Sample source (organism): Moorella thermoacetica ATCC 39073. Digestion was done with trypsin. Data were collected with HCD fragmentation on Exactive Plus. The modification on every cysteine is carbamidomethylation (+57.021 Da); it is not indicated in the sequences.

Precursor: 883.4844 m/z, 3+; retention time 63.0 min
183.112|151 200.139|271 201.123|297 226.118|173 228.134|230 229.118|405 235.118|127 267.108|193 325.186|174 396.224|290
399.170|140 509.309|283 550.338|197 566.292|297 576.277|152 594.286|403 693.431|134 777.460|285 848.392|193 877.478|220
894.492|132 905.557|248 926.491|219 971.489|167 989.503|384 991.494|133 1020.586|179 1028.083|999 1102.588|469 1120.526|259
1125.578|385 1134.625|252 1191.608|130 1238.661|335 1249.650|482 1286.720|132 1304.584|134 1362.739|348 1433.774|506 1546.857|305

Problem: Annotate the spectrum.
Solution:
1028.083 → y(19) 2+
1433.774 → y(12)
1249.650 → y(10)
1102.588 → b(11)
229.118 → b(2)
594.286 → b(5)
989.503 → b(10)
1362.739 → y(11)
1546.857 → y(13)
201.123 → a(2)
566.292 → a(5)
396.224 → internal PGAVA
777.460 → y(6)
509.309 → internal PGAVAI
200.139 → internal NI-CO
1134.625 → y(9)
905.557 → y(7)
228.134 → internal NI
877.478 → prec-H2O 3+
550.338 → y(4)
267.108 → internal EH
1020.586 → y(8)
325.186 → internal PGAV
226.118 → internal PGA
971.489 → b(10)-H2O
576.277 → b(5)-H2O
1286.720 → b(13)
235.118 → internal HP

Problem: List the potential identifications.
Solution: EVVEHPGAVAIIALDNDKNIYLVR
Reliability: 99%

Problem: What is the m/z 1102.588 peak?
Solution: m/z 1102.588 is identified as b(11), representing the first 11 residues (EVVEHPGAVAI), charge 1+.